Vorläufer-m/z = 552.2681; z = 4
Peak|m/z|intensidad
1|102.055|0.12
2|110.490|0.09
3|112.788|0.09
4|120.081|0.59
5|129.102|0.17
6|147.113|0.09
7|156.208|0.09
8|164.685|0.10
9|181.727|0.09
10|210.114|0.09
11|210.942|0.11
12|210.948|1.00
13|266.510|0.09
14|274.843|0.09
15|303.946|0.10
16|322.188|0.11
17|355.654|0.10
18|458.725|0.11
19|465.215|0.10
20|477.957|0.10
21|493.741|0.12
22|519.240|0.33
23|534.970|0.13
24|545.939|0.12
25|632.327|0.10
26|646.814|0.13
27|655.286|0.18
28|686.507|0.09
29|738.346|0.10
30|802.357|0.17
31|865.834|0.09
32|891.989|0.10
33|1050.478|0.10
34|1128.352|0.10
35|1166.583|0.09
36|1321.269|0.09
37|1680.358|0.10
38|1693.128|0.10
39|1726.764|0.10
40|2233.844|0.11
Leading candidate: HSMEVAFLAGLMASELGEDAK
How sure: 0.90
Next best: none found
Modifications: none; Formula: C95H152N24O32S2; Precursor error: -0.6 ppm; Bonds covered: 7 of 20; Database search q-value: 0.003; From protein: Ribonuclease Y (rny, O31774); Location: 339-359; Protein's organism: Bacillus subtilis; Observed mass: 2205.043 Da; Residues whose order the peaks leave open: H1-A6, L8-A9, G10-L11, M12-E15, G17-A20
Identified fragments: 147.113 (y1), 519.240 (y5), 632.327 (y6), 1050.478 (y10), 655.286 (b6), 802.357 (b7), 493.741 (b9++), 129.102 (y1-H2O), 102.055 (imm. E), 120.081 (imm. F)

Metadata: The sample material stems from Bacillus subtilis subsp. subtilis str. 168. The protein sample was treated with trypsin for digestion. The spectra were recorded on Q Exactive HF.